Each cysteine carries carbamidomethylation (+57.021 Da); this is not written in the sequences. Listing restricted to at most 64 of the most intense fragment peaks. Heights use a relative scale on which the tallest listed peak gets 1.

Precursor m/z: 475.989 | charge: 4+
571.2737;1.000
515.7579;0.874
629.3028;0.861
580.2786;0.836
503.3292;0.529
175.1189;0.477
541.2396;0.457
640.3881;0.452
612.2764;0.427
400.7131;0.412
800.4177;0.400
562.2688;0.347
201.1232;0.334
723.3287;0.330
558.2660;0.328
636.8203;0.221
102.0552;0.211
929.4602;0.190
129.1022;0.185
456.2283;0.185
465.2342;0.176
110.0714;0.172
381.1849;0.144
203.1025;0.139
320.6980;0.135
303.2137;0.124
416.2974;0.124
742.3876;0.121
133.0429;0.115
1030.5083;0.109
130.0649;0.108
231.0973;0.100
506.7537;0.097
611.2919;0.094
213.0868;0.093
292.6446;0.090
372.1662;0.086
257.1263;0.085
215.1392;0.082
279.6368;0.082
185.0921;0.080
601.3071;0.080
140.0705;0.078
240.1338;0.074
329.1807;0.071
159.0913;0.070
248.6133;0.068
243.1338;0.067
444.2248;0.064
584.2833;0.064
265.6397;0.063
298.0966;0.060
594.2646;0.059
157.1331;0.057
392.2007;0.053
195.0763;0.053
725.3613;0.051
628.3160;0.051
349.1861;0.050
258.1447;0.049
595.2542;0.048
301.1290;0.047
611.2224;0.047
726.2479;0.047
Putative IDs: {"KEWNALETECHSLKR": "99%"}
Elemental formula: C81H129N25O26S
Protein match: Sarcolemmal membrane-associated protein (SLMAP, Q14BN4)
Location: 664-678
Precursor neutral mass: 1899.927 Da
Residues the ladder does not order: K1-E2
Peak labels:
* 175.1189 = y1
* 303.2137 = y2
* 416.2974 = y3
* 503.3292 = y4
* 640.3881 = y5
* 320.6980 = y5²⁺
* 800.4177 = y6
* 400.7131 = y6²⁺
* 929.4602 = y7
* 465.2342 = y7²⁺
* 1030.5083 = y8
* 515.7579 = y8²⁺
* 580.2786 = y9²⁺
* 636.8203 = y10²⁺
* 258.1447 = b2
* 444.2248 = b3
* 558.2660 = b4
* 279.6368 = b4²⁺
* 629.3028 = b5
* 742.3876 = b6
* 392.2007 = y6-NH3²⁺
* 456.2283 = y7-H2O²⁺
* 506.7537 = y8-H2O²⁺
* 571.2737 = y9-H2O²⁺
* 240.1338 = b2-H2O
* 541.2396 = b4-NH3
* 611.2919 = b5-H2O
* 612.2764 = b5-NH3
* 725.3613 = b6-NH3
* 601.3071 = a5
* 201.1232 = int SL
* 203.1025 = int ET-CO
* 213.0868 = int ET-H2O
* 215.1392 = int LE-CO
* 231.0973 = int ET
* 243.1338 = int LE
* 298.0966 = int CH
* 301.1290 = int WN
* 372.1662 = int WNA
* 102.0552 = E immonium
* 110.0714 = H immonium
* 133.0429 = C(cam) immonium
* 159.0913 = W immonium

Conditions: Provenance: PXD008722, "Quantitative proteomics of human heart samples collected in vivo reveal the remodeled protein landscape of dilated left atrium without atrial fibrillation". Species: Homo sapiens. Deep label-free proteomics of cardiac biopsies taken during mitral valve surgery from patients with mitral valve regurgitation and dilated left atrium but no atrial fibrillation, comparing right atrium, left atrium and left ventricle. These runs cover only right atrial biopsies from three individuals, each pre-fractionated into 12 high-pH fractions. Digestion: trypsin. Data were collected with HCD fragmentation on Q Exactive.